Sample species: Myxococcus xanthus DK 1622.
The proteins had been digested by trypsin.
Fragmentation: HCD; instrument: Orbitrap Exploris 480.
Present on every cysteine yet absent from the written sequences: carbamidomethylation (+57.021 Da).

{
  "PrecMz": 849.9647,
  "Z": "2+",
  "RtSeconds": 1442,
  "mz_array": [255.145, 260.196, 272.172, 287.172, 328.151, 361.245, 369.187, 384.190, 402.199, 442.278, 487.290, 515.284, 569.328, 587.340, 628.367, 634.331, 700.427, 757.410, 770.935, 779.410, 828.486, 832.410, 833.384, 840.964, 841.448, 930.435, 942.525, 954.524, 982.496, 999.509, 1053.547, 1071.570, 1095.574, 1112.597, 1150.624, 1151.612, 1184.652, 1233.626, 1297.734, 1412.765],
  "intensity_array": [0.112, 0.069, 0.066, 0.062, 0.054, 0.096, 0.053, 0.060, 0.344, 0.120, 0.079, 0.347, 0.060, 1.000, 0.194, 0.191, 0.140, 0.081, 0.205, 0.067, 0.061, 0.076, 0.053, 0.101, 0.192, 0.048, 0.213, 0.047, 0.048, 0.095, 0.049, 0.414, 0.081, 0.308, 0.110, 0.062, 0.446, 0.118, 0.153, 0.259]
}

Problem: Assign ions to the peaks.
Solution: y2+ +LK = 260.196 | y3+ +T = 361.245 | y5+ +PE = 587.340 | y6+ +I = 700.427 | y7+ +Q = 828.486 | y8+ +N = 942.525 | y9+ +E = 1071.570 | y10+ +I = 1184.652 | y11+ +I = 1297.734 | y12+ +D = 1412.765 | y13++ +K = 770.935 | b3+ +SAK = 287.172 | b4+ +D = 402.199 | b5+ +I = 515.284 | b6+ +I = 628.367 | b7+ +E = 757.410 | b9+ +NQ = 999.509 | b10+ +I = 1112.597 | y5-H2O+ = 569.328 | b4-H2O+ = 384.190 | b10-NH3+ = 1095.574 | a5+ = 487.290 | precursor-H2O++ = 840.964 | precursor-NH3++ = 841.448 | PET internal = 328.151

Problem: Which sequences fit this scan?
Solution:
#1 SAKDIIENQIPETLK	0.99